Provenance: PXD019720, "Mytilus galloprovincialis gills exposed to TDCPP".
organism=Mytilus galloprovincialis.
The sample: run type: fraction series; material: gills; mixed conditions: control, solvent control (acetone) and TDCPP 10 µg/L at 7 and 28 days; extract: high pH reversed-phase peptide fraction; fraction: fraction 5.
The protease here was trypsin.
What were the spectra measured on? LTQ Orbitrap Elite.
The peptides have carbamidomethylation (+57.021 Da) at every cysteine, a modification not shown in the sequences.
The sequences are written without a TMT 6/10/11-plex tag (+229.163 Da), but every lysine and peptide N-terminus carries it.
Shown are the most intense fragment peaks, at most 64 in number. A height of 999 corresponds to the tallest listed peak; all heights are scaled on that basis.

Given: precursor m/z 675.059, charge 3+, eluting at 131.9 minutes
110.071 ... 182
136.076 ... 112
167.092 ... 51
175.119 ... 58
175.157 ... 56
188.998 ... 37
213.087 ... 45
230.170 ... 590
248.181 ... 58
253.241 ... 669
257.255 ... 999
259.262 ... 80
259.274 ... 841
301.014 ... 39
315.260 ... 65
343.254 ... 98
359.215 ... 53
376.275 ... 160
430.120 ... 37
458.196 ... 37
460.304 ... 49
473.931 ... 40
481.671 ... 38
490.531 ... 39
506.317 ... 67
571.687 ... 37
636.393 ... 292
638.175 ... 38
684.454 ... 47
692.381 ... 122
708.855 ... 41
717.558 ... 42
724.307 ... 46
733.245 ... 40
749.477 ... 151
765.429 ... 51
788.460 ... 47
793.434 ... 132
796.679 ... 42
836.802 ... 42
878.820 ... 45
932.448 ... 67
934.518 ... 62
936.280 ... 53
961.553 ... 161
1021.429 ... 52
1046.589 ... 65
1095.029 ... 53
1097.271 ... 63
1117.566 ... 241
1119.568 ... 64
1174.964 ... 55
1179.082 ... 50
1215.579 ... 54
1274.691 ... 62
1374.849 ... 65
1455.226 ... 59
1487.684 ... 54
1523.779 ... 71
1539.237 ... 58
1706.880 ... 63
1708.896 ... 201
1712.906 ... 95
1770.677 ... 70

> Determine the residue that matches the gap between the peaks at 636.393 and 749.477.
The observed gap, 113.084, agrees with the residue mass of leucine or isoleucine (L/I), 113.084.

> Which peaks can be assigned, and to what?
376.275: y1 +K
636.393: y3 +PY
749.477: y4 +I
961.553: y6 +PD
343.254: b1 +I
506.317: b2 +Y
692.381: b4 +GE
793.434: b5 +T
1274.691: b9
315.260: a1
765.429: a5
136.076: Y immonium
230.170: cleaved tag

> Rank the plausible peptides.
IYGETLRPDIPYK
Match probability: 99%
Not ruled out: -

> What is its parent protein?
Afadin (MGAL_10B022102, A0A8B6GTV6), residues 162 to 174.